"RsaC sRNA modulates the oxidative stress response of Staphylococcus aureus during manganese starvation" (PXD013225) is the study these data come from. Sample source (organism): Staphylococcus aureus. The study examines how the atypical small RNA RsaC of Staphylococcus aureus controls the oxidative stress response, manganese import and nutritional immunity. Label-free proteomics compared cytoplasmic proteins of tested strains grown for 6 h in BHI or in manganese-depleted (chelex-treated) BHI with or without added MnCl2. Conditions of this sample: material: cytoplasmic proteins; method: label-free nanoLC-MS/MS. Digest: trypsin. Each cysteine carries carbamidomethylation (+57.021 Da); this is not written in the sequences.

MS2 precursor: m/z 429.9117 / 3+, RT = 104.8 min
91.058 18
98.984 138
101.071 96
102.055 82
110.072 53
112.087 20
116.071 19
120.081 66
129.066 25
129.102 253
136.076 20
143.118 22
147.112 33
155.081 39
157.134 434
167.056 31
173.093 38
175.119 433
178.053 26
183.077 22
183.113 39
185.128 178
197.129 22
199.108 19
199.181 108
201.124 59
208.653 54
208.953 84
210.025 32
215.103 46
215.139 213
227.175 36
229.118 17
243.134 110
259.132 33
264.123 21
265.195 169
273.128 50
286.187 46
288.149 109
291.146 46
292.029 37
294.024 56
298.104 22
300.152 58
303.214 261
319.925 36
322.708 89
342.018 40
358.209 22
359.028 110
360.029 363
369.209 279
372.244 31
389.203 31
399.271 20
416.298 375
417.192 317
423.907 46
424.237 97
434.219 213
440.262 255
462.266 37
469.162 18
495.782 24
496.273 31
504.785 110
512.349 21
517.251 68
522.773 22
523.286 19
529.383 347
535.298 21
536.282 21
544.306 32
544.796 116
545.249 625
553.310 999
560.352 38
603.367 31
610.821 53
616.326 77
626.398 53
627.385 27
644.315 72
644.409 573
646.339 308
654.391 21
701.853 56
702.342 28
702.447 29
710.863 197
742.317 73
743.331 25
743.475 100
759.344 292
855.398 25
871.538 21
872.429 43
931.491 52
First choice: RMEQVDLIKR, 0.99
Modifications: none | Theoretical neutral mass: 1286.7129 Da | Error: +0.3 ppm | Intensity explained: 46% | Bonds covered: 8 of 9 | Observed mass: 1286.713 Da
Fragment annotation: 101.071 [imm. Q], 102.055 [imm. E], 112.087 [imm. R-17], 175.119 [y1], 199.181 [int LI-28], 201.124 [int DL-28], 208.653 [y3(2+)], 215.103 [int VD], 227.175 [int LI], 229.118 [int DL], 264.123 [b4-18(2+)], 265.195 [y4(2+)], 273.128 [b4(2+)], 286.187 [y2-17], 288.149 [b2], 303.214 [y2], 322.708 [y5(2+)], 372.244 [y6(2+)], 399.271 [y3-17], 416.298 [y3], 417.192 [b3], 423.907 [parent-18(3+)], 424.237 [parent-17(3+)], 517.251 [a4], 529.383 [y4], 545.249 [b4], 616.326 [a5], 626.398 [y5-18], 627.385 [y5-17], 644.315 [b5], 644.409 [y5], 742.317 [b6-17], 743.475 [y6], 759.344 [b6], 855.398 [b7-17], 871.538 [y7], 872.429 [b7]